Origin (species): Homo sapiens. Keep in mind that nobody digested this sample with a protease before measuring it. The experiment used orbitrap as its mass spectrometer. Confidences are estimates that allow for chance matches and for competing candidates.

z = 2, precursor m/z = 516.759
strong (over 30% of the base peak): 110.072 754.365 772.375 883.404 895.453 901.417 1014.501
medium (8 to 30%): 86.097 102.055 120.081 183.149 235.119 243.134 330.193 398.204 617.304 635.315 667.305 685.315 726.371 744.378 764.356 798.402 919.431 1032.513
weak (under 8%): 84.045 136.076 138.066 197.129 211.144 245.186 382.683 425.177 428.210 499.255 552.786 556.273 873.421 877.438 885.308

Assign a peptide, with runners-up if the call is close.
HPLEGTHEL
Probability: 99%

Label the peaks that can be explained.
398.204 -> y3, 499.255 -> y4, 556.273 -> y5, 685.315 -> y6, 798.402 -> y7, 895.453 -> y8, 235.119 -> b2, 635.315 -> b6, 772.375 -> b7, 901.417 -> b8, 243.134 -> y2-H2O, 667.305 -> y6-H2O, 877.438 -> y8-H2O, 330.193 -> b3-H2O, 617.304 -> b6-H2O, 754.365 -> b7-H2O, 883.404 -> b8-H2O, 744.378 -> a7, 873.421 -> a8, 1032.513 -> precursor, 183.149 -> internal PL-CO, 211.144 -> internal PL, 425.177 -> internal EGTH, 84.045 -> Imm-E-H2O, 86.097 -> Imm-L/I, 102.055 -> Imm-E, 110.072 -> Imm-H

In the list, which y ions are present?
y3, y4, y5, y6, y7 and y8.

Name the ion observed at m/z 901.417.
What appears at m/z 901.417 is b8, namely the first 8 residues (HPLEGTHE), charge 1+.

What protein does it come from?
Zinc finger CCCH domain-containing protein 7A (ZC3H7A, Q8IWR0), residues 434 to 442.

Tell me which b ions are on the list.
b2, b6, b7 and b8.